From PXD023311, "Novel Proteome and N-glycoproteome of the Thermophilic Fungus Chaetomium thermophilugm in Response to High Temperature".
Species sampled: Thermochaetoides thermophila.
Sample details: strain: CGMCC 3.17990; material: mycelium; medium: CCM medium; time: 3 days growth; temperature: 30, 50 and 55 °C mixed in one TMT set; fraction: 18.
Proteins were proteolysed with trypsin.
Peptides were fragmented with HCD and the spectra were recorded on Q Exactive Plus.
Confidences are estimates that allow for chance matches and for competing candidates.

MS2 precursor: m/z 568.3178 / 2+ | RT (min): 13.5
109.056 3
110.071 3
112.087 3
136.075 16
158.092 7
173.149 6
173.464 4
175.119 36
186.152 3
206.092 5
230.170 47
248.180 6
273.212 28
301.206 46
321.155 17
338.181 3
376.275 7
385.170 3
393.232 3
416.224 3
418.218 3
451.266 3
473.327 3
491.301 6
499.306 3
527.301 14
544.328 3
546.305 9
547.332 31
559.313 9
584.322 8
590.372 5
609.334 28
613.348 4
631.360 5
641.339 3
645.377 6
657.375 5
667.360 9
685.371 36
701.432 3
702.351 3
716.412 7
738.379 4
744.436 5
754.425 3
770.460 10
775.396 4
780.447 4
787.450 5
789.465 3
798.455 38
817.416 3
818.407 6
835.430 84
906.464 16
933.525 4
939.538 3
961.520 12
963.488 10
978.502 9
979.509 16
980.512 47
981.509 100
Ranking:
1. [+229.1629]-APEGTLYR	0.99
Chemical formula: C48[13C]4H83N12[15N]O15; Calculated monoisotopic mass: 1134.6236 Da; Precursor mass error: -2.3 ppm; Protein match: DUF1996 domain-containing protein (CTHT_0065220, G0SG66); Protein's organism: Chaetomium thermophilum
Interpreted peaks:
  835.430 y7+
  230.170 cleaved tag
  301.206 b1+
  798.455 b6+
  175.119 y1+
  685.371 b5+
  273.212 a1+
  609.334 y5+
  321.155 y2-NH3+
  136.075 immonium Y
  527.301 b3+
  961.520 b7+
  770.460 a6+
  559.313 p-H2O++
  667.360 b5-H2O+
  584.322 b4+
  158.092 y1-NH3+
  818.407 y7-NH3+
  657.375 a5+
  933.525 a7+
  738.379 y6+
  780.447 b6-H2O+
  338.181 y2+
  385.170 internal PEGT
  112.087 immonium R-NH3
  499.306 a3+
  817.416 y7-H2O+
  451.266 y3+
  418.218 y7++